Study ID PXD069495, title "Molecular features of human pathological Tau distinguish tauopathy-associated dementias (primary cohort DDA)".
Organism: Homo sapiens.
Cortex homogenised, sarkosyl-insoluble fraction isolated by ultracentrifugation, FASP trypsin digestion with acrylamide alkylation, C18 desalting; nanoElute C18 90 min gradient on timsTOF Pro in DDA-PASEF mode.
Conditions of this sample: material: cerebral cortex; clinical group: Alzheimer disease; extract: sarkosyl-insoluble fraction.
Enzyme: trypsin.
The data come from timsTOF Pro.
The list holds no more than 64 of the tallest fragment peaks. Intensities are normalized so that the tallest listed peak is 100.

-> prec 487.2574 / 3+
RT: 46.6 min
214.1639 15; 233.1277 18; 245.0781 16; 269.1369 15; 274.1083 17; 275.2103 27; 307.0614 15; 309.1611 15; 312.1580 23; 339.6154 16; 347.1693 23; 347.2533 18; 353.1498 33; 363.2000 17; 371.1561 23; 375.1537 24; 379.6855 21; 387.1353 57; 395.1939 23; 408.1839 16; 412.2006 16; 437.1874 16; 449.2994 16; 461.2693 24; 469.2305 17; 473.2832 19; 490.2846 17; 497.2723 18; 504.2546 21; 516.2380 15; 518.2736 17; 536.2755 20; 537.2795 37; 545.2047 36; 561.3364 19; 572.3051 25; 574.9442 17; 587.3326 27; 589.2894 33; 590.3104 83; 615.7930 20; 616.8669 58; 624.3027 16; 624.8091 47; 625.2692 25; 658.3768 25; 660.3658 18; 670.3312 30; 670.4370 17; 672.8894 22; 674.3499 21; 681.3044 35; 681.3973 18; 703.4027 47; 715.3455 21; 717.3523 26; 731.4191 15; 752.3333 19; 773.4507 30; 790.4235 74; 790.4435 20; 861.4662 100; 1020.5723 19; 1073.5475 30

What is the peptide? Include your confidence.
VIC[Propionamide]PDASLEDAKK 99%

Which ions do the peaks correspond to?
| m/z | ion |
|---|---|
| 861.4662 | y8 |
| 590.3104 | y5 |
| 790.4235 | y7 |
| 387.1353 | int(C[Propionamide]PD) |
| 703.4027 | y6 |
| 537.2795 | y10++ |
| 1073.5475 | y10 |
| 670.3312 | b6 |
| 275.2103 | y2 |
| 572.3051 | y5-H2O |
| 461.2693 | y4 |
| 371.1561 | int(PDAS) |
| 615.7930 | y11-NH3++ |
| 624.3027 | y11++ |

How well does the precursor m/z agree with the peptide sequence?
Referenced to the computed m/z of 487.2536, the error is +7.9 ppm.

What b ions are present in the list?
b6.